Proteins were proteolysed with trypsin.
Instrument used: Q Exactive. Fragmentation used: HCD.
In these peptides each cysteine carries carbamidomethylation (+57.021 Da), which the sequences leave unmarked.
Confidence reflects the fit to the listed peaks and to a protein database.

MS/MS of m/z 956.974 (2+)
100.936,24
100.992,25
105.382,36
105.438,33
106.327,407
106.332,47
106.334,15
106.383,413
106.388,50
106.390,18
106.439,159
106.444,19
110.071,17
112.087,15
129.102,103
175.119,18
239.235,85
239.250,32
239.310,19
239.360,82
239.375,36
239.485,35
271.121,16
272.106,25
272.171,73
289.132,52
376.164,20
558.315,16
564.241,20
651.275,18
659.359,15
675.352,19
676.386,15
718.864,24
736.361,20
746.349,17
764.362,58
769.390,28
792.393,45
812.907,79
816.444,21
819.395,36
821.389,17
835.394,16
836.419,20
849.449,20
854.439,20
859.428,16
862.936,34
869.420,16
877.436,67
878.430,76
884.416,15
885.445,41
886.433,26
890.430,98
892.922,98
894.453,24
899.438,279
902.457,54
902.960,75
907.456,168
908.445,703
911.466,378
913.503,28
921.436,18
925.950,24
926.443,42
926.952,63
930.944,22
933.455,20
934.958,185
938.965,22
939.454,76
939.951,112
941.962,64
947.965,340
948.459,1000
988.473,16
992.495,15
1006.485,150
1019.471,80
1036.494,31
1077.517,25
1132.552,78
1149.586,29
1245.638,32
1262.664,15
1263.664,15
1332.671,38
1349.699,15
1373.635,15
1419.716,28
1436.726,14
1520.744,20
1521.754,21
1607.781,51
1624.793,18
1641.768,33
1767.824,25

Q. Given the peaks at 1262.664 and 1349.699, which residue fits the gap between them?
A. Spacing 87.035 -> serine (S), residue mass 87.032.

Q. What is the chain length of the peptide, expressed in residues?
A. The peptide has 16 residues.

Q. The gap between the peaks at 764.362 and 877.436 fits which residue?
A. The distance between the peaks is 113.074, which fits the residue mass of leucine or isoleucine (L/I), 113.084.

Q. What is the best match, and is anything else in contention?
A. KCSTSSLLEACTFRRP
Conf.: almost certain, 99%
Not ruled out: none

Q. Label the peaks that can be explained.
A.
112.087	Imm-R-17
271.121	b2-18
272.106	b2-17
272.171	y2
289.132	b2
376.164	b3
558.315	y4-17
564.241	b5
651.275	b6
659.359	y5-17
675.352	y11^2
676.386	y5
718.864	y12^2
736.361	a7
746.349	b7-18
764.362	b7
769.390	y13^2
812.907	y14^2
819.395	y6-17
821.389	b14^2
836.419	y6
849.449	a8
859.428	b8-18
877.436	b8
884.416	y15-17^2
890.430	y7-17
892.922	y15^2
899.438	b15^2
907.456	y7
947.965	precursor-18^2
948.459	precursor-17^2
988.473	b9-18
1006.485	b9
1019.471	y8-17
1036.494	y8
1077.517	b10
1132.552	y9-17
1149.586	y9
1245.638	y10-17
1262.664	y10
1263.664	y10 M+1
1332.671	y11-17
1349.699	y11
1419.716	y12-17
1436.726	y12
1520.744	y13-17
1521.754	y13-17 M+1
1607.781	y14-17
1624.793	y14
1641.768	b14
1767.824	y15-17

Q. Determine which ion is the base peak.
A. The identity of the m/z 948.459 peak is precursor-17^2: the whole peptide after loss of ammonia.

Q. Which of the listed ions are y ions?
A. y2, y5, y6, y7, y8, y9, y10, y11, y12, y13, y14 and y15.